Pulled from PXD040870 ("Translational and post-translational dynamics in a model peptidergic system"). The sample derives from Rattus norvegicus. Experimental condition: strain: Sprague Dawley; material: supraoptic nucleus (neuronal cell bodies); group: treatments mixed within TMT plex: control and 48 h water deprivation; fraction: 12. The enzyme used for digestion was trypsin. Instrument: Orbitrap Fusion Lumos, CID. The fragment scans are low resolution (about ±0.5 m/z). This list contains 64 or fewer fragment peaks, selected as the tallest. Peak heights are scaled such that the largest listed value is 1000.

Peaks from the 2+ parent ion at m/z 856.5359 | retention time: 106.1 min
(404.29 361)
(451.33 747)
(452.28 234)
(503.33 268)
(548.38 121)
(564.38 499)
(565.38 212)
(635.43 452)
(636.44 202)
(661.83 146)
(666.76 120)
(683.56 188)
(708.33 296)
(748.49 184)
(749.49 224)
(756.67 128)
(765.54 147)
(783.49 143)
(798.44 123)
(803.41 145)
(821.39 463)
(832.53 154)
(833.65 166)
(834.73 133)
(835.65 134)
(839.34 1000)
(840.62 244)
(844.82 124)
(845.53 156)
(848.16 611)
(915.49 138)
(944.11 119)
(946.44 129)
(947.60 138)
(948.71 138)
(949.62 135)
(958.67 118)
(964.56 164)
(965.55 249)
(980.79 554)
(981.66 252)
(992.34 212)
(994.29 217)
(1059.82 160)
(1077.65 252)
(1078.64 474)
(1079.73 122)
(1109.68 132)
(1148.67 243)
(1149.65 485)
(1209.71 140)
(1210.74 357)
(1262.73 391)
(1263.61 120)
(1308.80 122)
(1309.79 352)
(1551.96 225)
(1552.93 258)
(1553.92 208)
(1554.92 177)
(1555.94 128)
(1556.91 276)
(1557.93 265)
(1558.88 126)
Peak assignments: 451.33 [y1+], 564.38 [y2+], 635.43 [y3+], 404.29 [b1+], 503.33 [b2+], 1077.65 [b7+], 1148.67 [b8+], 452.28 [y1+ 13C], 565.38 [y2+ 13C], 636.44 [y3+ 13C], 748.49 [y4+], 964.56 [b6+], 1209.71 [y8+], 948.71 [y6+], 946.44 [b6-H2O+], 1308.80 [y9+]
Call: [TMTpro]-VVTC[Carbamidomethyl]SLLALK[TMTpro]
Assignment confidence: firm, 99%
Also possible: -
Precursor error: +0.5 ppm
Intensity explained: 28%
Backbone bonds with an ion: 7 of 9
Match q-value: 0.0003
Protein: E3 ubiquitin-protein ligase listerin (Ltn1, F1M9Q3)
Residues: 255-264
Order taken from the database: T3-C4, S5-L6